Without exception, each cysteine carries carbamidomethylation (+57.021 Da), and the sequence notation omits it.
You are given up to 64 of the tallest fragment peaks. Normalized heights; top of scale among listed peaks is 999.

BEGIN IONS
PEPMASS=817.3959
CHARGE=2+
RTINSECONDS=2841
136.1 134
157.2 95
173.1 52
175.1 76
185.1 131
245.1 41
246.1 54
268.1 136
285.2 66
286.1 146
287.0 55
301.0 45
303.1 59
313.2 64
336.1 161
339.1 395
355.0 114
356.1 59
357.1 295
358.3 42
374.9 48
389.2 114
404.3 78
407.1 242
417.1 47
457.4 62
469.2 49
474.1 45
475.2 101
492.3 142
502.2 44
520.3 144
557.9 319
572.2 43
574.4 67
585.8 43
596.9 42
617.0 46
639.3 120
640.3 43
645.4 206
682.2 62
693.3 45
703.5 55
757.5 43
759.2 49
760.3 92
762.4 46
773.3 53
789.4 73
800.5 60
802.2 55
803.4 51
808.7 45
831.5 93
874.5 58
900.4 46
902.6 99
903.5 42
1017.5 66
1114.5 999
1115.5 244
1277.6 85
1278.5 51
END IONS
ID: AITAYPDAADAAAGEAR, probability 99%
Modifications: none
Calculated monoisotopic mass: 1632.7744 Da
Cleavages seen: 12 of 16
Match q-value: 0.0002
Observed mass: 1632.777 Da
Stretches of unproven order: A1-I2, A12-E15
Peak labels: 136.1 imm Y, 157.2 a2, 175.1 y1, 185.1 b2, 246.1 y2, 268.1 b3-H2O, 286.1 b3, 339.1 b4-H2O, 357.1 b4 or y3-H2O, 407.1 y9-H2O++, 492.3 a5, 502.2 b5-H2O, 520.3 b5, 557.9 y12++, 574.4 y6, 639.3 y13++, 645.4 y7, 760.3 y8, 831.5 y9, 874.5 b9, 902.6 y10, 903.5 y10 isotope, 1017.5 y11, 1114.5 y12, 1115.5 y12 isotope, 1277.6 y13, 1278.5 y13 isotope

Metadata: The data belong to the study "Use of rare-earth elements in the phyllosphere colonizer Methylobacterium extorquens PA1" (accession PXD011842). Source species: Methylorubrum extorquens PA1. Recorded for this sample: strain: PA1; material: bacterial cells. Cleaved with trypsin. How were the spectra acquired? On Orbitrap Fusion, using HCD. MS2 resolution: low (0.5 m/z tolerance).